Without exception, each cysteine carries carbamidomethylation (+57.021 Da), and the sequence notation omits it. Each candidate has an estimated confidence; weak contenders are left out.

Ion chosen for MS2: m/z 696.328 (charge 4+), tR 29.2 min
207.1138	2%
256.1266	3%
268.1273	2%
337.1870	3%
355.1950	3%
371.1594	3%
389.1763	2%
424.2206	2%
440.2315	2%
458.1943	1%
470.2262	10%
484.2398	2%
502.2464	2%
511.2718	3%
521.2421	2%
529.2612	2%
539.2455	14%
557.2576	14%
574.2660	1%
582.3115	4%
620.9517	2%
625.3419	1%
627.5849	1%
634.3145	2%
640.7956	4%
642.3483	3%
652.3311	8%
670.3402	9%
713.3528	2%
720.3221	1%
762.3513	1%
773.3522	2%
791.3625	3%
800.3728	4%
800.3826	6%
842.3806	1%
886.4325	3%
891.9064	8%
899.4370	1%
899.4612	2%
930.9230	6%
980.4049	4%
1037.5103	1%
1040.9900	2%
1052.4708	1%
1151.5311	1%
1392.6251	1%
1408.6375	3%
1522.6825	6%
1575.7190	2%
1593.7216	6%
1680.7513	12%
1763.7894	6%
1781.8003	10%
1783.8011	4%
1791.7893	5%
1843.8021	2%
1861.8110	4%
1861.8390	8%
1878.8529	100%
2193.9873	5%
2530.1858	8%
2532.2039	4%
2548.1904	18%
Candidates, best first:
#1 AYPASVDSIPTSANQEDHVSMAAHGAR - very strong
Modifications: none; Elemental formula: C116H180N36O42S; Calculated mass: 2781.2777 Da; Bonds covered: 17 of 26; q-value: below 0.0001; Protein: Histidine ammonia-lyase (hutH, B8H2S1); Taxon: Caulobacter vibrioides; Order not shown by the fragments: A1-Y2, P3-V6, D7-S8, D17-H18, H24-R27
Ion assignments:
mz,ion
207.1138,a(2)
355.1950,int. PASV
440.2315,y(4)
470.2262,int. PASVD
511.2718,y(5)
557.2576,int. PASVDS
582.3115,y(6)
640.7956,y(12)(2+)
713.3528,y(7)
773.3522,b(8)-H2O
791.3625,b(8)
800.3826,y(8)
886.4325,b(9)-H2O
899.4612,y(9)
930.9230,y(18)-H2O(2+)
1151.5311,y(11)
1408.6375,y(13)
1522.6825,y(14)
1575.7190,y(15)-H2O
1593.7216,y(15)
1680.7513,y(16)
1763.7894,y(17)-H2O
1781.8003,y(17)
1861.8110,y(18)-NH3
1878.8529,y(18)
2193.9873,y(21)
2530.1858,y(25)-H2O
2548.1904,y(25)

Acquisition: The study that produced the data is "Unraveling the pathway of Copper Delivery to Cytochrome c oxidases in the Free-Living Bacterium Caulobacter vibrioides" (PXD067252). Taxonomy: Caulobacter vibrioides NA1000. Sample details: strain: NA1000; material: whole cells. Proteolysis: trypsin. Acquired on timsTOF Pro.